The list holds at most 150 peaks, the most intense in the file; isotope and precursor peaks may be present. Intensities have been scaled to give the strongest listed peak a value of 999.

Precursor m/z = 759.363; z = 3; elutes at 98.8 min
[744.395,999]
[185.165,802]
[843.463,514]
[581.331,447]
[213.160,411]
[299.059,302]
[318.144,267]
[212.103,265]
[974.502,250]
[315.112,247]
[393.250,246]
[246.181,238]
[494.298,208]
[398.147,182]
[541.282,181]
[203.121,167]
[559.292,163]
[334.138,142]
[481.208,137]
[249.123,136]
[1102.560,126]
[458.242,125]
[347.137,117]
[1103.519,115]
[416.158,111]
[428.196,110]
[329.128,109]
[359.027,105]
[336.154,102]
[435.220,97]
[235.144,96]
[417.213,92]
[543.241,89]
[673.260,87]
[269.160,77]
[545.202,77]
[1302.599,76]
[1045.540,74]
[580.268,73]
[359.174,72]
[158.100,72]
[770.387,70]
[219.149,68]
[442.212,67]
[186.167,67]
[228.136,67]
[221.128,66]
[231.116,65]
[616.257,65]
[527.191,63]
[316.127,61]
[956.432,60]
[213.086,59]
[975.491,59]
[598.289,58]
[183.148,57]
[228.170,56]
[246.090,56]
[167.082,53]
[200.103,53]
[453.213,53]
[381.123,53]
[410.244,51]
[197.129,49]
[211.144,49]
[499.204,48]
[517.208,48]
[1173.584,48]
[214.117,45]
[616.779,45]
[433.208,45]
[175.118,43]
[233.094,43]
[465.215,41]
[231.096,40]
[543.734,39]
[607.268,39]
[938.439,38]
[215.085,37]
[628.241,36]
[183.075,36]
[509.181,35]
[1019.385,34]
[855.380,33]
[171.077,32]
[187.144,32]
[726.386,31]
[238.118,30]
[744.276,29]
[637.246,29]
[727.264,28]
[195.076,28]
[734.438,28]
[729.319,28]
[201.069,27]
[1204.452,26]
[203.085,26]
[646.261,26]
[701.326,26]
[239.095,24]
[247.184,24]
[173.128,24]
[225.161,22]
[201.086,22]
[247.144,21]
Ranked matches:
  IVGGMTPNCTEAGAMVYSTFVK (0.99)
Mods: none; Elemental formula: C99H158N24O31S3; Calculated mass: 2275.0687 Da; Source protein: Nucleotide sugar dehydrogenase family protein (BG04_3410, A0A0B6ADF6); Protein positions: 168-189; Residues whose order the peaks leave open: I1-V2, G3-M5, P7-N8, C9-A12, V21-K22
Marked peaks: 183.075 is int(EA-H2O), 185.165 is a2, 186.167 is a2+i, 197.129 is y3(2+), 200.103 is int(AGA), 201.086 is int(EA), 203.085 is int(AM), 203.121 is int(MV-CO), 212.103 is int(PN), 213.086 is int(TE-H2O), 213.160 is b2, 214.117 is int(VGG), 215.085 is int(MT-H2O), 219.149 is int(FV-CO), 221.128 is int(TF-CO), 228.170 is y2-H2O, 231.096 is int(TE), 231.116 is int(MV), 233.094 is int(MT), 246.090 is int(GGM), 246.181 is y2, 247.144 is int(FV), 247.184 is y2+i, 249.123 is int(TF), 315.112 is int(PNC), 318.144 is int(STF-H2O), 336.154 is int(STF), 347.137 is int(GGMT), 359.174 is int(GAMV), 393.250 is y3, 416.158 is int(TPNC), 458.242 is b5, 465.215 is int(AMVY), 494.298 is y4, 541.282 is b6-H2O, 545.202 is int(PNCTE), 559.292 is b6, 581.331 is y5, 726.386 is y6-H2O, 744.395 is y6, 770.387 is b8, 843.463 is y7, 855.380 is b9-H2O, 956.432 is b10-H2O, 974.502 is y8, 1045.540 is y9, 1102.560 is y10

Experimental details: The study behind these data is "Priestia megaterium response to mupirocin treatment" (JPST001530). The biological material was derived from Priestia megaterium NBRC 15308 = ATCC 14581. The sample was digested using trypsin. Instrument used: Q Exactive.